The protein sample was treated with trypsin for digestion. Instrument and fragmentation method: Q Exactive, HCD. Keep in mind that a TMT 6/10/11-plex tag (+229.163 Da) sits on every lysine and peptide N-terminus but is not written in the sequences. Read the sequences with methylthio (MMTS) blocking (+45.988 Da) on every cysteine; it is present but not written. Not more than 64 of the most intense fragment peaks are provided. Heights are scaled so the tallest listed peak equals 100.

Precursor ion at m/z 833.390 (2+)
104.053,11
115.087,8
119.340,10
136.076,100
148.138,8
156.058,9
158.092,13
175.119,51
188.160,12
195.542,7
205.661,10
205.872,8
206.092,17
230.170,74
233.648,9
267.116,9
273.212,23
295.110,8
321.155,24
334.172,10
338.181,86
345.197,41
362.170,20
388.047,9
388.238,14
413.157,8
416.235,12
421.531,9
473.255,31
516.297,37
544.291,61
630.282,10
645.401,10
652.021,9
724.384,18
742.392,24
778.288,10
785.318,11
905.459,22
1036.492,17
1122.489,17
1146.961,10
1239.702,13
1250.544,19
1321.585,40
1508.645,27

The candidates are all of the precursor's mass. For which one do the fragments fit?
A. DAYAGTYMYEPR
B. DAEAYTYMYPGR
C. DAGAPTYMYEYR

Select C (DAGAPTYMYEYR).

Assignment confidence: secure, 99%
Peak identities: immonium M at 104.053 | immonium Y at 136.076 | y1-17 at 158.092 | y1 at 175.119 | cleaved tag at 230.170 | internal YM-28 at 267.116 | internal YM at 295.110 | y2-17 at 321.155 | y2 at 338.181 | b1 at 345.197 | internal PTY at 362.170 | a2 at 388.238 | b2 at 416.235 | b3 at 473.255 | a4 at 516.297 | b4 at 544.291 | y4 at 630.282 | b6-18 at 724.384 | b6 at 742.392 | internal PTYMYE at 785.318 | b7 at 905.459 | b8 at 1036.492 | y8 at 1122.489 | y10 at 1250.544 | y11 at 1321.585